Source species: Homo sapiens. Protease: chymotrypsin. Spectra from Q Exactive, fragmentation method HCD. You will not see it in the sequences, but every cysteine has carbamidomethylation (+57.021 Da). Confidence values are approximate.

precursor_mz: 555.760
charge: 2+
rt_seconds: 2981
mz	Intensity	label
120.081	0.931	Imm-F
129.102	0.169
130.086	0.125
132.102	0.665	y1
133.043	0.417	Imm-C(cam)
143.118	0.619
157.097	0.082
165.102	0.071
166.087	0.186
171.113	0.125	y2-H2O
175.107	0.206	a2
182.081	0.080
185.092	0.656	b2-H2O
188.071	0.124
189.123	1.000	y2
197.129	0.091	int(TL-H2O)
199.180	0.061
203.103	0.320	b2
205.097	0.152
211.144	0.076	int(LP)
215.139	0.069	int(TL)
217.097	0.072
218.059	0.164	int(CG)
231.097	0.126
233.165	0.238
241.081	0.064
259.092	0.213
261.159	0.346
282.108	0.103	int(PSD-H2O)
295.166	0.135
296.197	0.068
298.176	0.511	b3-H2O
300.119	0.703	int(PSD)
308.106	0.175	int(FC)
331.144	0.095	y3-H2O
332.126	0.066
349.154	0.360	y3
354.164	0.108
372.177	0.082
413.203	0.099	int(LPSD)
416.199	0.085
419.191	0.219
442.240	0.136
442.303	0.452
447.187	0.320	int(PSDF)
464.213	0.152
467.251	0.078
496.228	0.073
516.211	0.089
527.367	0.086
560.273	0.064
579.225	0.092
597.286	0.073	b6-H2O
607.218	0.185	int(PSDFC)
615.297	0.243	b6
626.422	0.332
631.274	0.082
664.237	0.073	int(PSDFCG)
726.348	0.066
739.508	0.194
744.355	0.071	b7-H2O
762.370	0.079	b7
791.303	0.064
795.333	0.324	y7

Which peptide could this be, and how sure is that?
TTLPSDFCGL, probability 0.99

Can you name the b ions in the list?
b2, b6 and b7.

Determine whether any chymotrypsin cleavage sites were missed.
The enzyme failed to cut after F7, giving a count of 1.

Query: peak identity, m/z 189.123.
The peak at m/z 189.123 is y2: the last 2 residues (GL), charge 1+.

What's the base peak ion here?
m/z 189.123 is labelled y2, which refers to the last 2 residues (GL), charge 1+.